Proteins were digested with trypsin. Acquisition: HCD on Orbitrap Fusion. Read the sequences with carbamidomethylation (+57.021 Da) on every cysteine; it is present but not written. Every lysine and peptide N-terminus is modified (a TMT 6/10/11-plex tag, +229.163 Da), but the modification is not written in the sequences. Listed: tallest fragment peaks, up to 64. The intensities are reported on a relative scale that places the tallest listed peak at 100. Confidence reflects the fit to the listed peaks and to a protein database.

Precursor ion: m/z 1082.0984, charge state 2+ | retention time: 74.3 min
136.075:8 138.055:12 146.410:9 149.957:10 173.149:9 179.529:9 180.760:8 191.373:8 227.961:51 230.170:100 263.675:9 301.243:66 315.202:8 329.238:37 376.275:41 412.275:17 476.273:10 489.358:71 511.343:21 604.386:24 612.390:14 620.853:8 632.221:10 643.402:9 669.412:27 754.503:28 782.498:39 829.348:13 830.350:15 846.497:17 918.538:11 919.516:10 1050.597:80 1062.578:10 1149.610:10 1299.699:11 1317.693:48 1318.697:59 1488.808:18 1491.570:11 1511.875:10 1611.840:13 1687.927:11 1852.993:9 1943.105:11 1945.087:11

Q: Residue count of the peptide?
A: The peptide has 16 residues.

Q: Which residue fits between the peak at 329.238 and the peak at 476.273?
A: The gap equals 147.035 and corresponds to methionine (M) with oxidation, which has a residue mass of 147.035.

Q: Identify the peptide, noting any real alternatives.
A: VM[+15.9949]VTGLPASGSWQDLK, firm

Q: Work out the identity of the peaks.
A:
- intact tag, 230.17
- a_1, 301.24
- b_1, 329.24
- y_1, 376.28
- b_2-64, 412.28
- b_2, 476.27
- y_2, 489.36
- b_3-64, 511.34
- y_3, 604.39
- b_4-64, 612.39
- b_5-64, 669.41
- b_6-64, 782.50
- b_6, 846.50
- y_7, 1062.58
- y_8, 1149.61
- y_10-18, 1299.70
- y_10, 1317.69
- y_10 iso1, 1318.70
- y_14, 1687.93

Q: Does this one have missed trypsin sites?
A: None were missed.

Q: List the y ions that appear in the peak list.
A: y1, y2, y3, y7, y8, y10 and y14.

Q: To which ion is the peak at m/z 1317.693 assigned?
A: The identity of the m/z 1317.693 peak is y_10: the last 10 residues (PASGSWQDLK), charge 1+.